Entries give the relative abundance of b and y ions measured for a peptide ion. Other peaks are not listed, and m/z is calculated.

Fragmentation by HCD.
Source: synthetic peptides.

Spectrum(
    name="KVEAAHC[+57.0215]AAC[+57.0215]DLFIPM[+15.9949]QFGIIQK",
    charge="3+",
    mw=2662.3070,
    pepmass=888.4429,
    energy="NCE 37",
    ms2=[
    (147.113, 10, "y(1)"),
    (228.171, 4, "b(2)"),
    (275.171, 13, "y(2)"),
    (357.213, 4, "b(3)"),
    (388.255, 17, "y(3)"),
    (398.692, 9, "b(7)(2+)"),
    (428.250, 6, "b(4)"),
    (434.211, 12, "b(8)(2+)"),
    (469.729, 13, "b(9)(2+)"),
    (499.287, 8, "b(5)"),
    (501.340, 3, "y(4)"),
    (539.292, 16, "y(9)(2+)"),
    (549.745, 9, "b(10)(2+)"),
    (558.361, 17, "y(5)"),
    (607.258, 100, "b(11)(2+)"),
    (636.346, 19, "b(6)"),
    (663.800, 21, "b(12)(2+)"),
    (705.429, 14, "y(6)"),
    (737.334, 7, "b(13)(2+)"),
    (796.377, 9, "b(7)"),
    (833.488, 10, "y(7)"),
    (867.414, 11, "b(8)"),
    (938.451, 12, "b(9)"),
    (980.523, 7, "y(8)"),
    (1077.576, 31, "y(9)"),
    (1098.482, 4, "b(10)"),
    (1190.660, 3, "y(10)"),
    (1213.509, 18, "b(11)"),
    (1326.593, 13, "b(12)"),
    (1473.661, 9, "b(13)"),
    (1586.745, 5, "b(14)")
]
)

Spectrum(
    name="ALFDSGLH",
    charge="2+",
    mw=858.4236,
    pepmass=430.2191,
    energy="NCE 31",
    ms2=[
    (156.077, 100, "y(1)"),
    (185.128, 25, "b(2)"),
    (269.161, 14, "y(2)"),
    (326.182, 13, "y(3)"),
    (413.214, 51, "y(4)"),
    (528.241, 43, "y(5)"),
    (675.310, 53, "y(6)")
]
)

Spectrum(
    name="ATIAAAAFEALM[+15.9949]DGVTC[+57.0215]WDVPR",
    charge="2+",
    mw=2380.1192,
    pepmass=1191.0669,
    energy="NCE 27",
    ms2=[
    (175.119, 6, "y(1)"),
    (272.172, 100, "y(2)"),
    (286.176, 4, "b(3)"),
    (357.213, 8, "b(4)"),
    (371.240, 22, "y(3)"),
    (428.250, 8, "b(5)"),
    (486.267, 15, "y(4)"),
    (499.287, 11, "b(6)"),
    (570.325, 11, "b(7)"),
    (672.346, 12, "y(5)"),
    (717.393, 6, "b(8)"),
    (832.377, 11, "y(6)"),
    (846.436, 10, "b(9)"),
    (917.473, 8, "b(10)"),
    (933.425, 26, "y(7)"),
    (1030.557, 4, "b(11)"),
    (1089.515, 12, "y(9)"),
    (1177.592, 3, "b(12)"),
    (1204.542, 10, "y(10)"),
    (1292.619, 2, "b(13)"),
    (1351.577, 9, "y(11)"),
    (1448.709, 2, "b(15)"),
    (1464.661, 4, "y(12)"),
    (1535.698, 5, "y(13)"),
    (1664.741, 2, "y(14)"),
    (1811.809, 2, "y(15)")
]
)

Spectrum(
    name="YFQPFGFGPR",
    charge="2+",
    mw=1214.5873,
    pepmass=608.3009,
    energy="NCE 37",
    ms2=[
    (175.119, 5, "y(1)"),
    (272.172, 3, "y(2)"),
    (311.139, 10, "b(2)"),
    (329.193, 10, "y(3)"),
    (389.206, 2, "y(7)(2+)"),
    (439.198, 3, "b(3)"),
    (476.262, 5, "y(4)"),
    (533.283, 14, "y(5)"),
    (680.352, 15, "y(6)"),
    (777.404, 100, "y(7)"),
    (905.463, 15, "y(8)"),
    (1052.531, 2, "y(9)")
]
)

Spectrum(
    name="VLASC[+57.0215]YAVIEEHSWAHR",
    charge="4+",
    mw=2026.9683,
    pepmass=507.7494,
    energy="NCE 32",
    ms2=[
    (175.119, 21, "y(1)"),
    (213.160, 30, "b(2)"),
    (284.197, 10, "b(3)"),
    (312.178, 10, "y(2)"),
    (371.229, 5, "b(4)"),
    (383.215, 14, "y(3)"),
    (388.856, 2, "y(9)(3+)"),
    (397.196, 22, "y(6)(2+)"),
    (461.718, 20, "y(7)(2+)"),
    (526.239, 46, "y(8)(2+)"),
    (531.260, 16, "b(5)"),
    (553.256, 3, "y(13)(3+)"),
    (569.294, 21, "y(4)"),
    (582.781, 100, "y(9)(2+)"),
    (632.315, 60, "y(10)(2+)"),
    (656.326, 50, "y(5)"),
    (667.834, 50, "y(11)(2+)"),
    (694.323, 15, "b(6)"),
    (749.365, 22, "y(12)(2+)"),
    (765.360, 6, "b(7)"),
    (793.385, 32, "y(6)"),
    (829.381, 6, "y(13)(2+)"),
    (872.897, 4, "y(14)(2+)"),
    (908.415, 2, "y(15)(2+)"),
    (922.428, 20, "y(7)"),
    (1051.470, 30, "y(8)"),
    (1164.554, 14, "y(9)"),
    (1263.623, 2, "y(10)")
]
)

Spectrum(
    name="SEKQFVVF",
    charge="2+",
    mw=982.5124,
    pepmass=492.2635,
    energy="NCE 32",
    ms2=[
    (166.086, 100, "y(1)"),
    (217.082, 6, "b(2)"),
    (265.155, 47, "y(2)"),
    (310.656, 3, "b(5)(2+)"),
    (345.177, 13, "b(3)"),
    (360.190, 4, "b(6)(2+)"),
    (473.235, 14, "b(4)"),
    (620.304, 43, "b(5)"),
    (719.372, 52, "b(6)"),
    (767.445, 7, "y(6)"),
    (818.441, 13, "b(7)")
]
)

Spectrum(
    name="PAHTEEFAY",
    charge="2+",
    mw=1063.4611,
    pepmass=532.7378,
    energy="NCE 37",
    ms2=[
    (182.081, 100, "y(1)"),
    (253.118, 22, "y(2)"),
    (268.627, 4, "b(5)(2+)"),
    (306.156, 16, "b(3)"),
    (333.148, 17, "b(6)(2+)"),
    (406.682, 5, "b(7)(2+)"),
    (407.204, 10, "b(4)"),
    (536.246, 15, "b(5)"),
    (665.289, 53, "b(6)"),
    (812.357, 21, "b(7)"),
    (883.394, 7, "b(8)")
]
)

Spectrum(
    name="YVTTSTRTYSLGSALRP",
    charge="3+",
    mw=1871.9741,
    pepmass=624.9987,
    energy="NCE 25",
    ms2=[
    (116.071, 1, "y(1)"),
    (263.139, 17, "b(2)"),
    (364.187, 3, "b(3)"),
    (385.256, 2, "y(3)"),
    (543.325, 3, "y(5)"),
    (580.783, 1, "b(10)(2+)"),
    (600.346, 10, "y(6)"),
    (661.365, 3, "y(12)(2+)"),
    (704.881, 9, "y(13)(2+)"),
    (713.430, 1, "y(7)"),
    (755.405, 16, "y(14)(2+)"),
    (800.462, 3, "y(8)"),
    (805.928, 100, "y(15)(2+)"),
    (855.463, 5, "y(16)(2+)"),
    (879.463, 2, "b(16)(2+)"),
    (1160.558, 1, "b(10)")
]
)

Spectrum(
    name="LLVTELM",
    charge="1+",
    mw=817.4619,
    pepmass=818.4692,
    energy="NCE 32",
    ms2=[
    (150.058, 9, "y(1)"),
    (227.175, 100, "b(2)"),
    (263.142, 42, "y(2)"),
    (326.244, 24, "b(3)"),
    (427.292, 13, "b(4)"),
    (493.233, 6, "y(4)"),
    (556.334, 23, "b(5)"),
    (669.418, 6, "b(6)")
]
)

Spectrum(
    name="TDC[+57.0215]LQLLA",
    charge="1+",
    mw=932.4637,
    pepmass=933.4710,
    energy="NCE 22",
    ms2=[
    (377.113, 6, "b(3)"),
    (444.282, 9, "y(4)"),
    (490.197, 10, "b(4)"),
    (557.366, 2, "y(5)"),
    (618.255, 37, "b(5)"),
    (717.396, 2, "y(6)"),
    (731.339, 99, "b(6)"),
    (844.423, 100, "b(7)")
]
)